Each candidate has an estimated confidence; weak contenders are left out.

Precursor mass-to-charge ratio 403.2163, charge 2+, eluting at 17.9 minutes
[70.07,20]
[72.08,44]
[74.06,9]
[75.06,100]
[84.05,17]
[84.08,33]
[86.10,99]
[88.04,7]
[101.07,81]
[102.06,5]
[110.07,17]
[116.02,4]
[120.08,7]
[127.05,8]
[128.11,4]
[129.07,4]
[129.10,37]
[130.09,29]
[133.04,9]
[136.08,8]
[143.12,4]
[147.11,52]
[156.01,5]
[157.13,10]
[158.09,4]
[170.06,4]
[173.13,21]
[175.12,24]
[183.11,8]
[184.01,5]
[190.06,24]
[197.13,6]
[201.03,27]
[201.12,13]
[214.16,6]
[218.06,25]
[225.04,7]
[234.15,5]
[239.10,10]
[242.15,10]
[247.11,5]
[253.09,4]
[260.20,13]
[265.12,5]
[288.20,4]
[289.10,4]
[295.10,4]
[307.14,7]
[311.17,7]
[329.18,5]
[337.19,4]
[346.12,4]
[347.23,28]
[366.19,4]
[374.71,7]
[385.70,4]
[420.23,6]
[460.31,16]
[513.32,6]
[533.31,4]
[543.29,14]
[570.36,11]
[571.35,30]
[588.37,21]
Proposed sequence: GC(cam)QLSLK
How sure: 0.99
Modified residues: carbamidomethylation on C2
Monoisotopic mass: 804.4164 Da
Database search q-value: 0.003
Fragment annotation: 86.10 is L/I immonium, 101.07 is Q immonium, 147.11 is y1, 129.10 is y1-H2O, 84.08 is K-NH3 immonium, 571.35 is y5-NH3, 130.09 is y1-NH3, 347.23 is y3, 218.06 is b2, 190.06 is a2, 588.37 is y5, 84.05 is Q-NH3 immonium, 460.31 is y4, 260.20 is y2, 570.36 is y5-H2O, 133.04 is C(cam) immonium, 374.71 is y6++, 311.17 is int(QLS-H2O), 329.18 is int(QLS), 366.19 is y6-NH3++, 346.12 is b3

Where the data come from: The peptides come from proteins digested with trypsin. Fragmentation | HCD.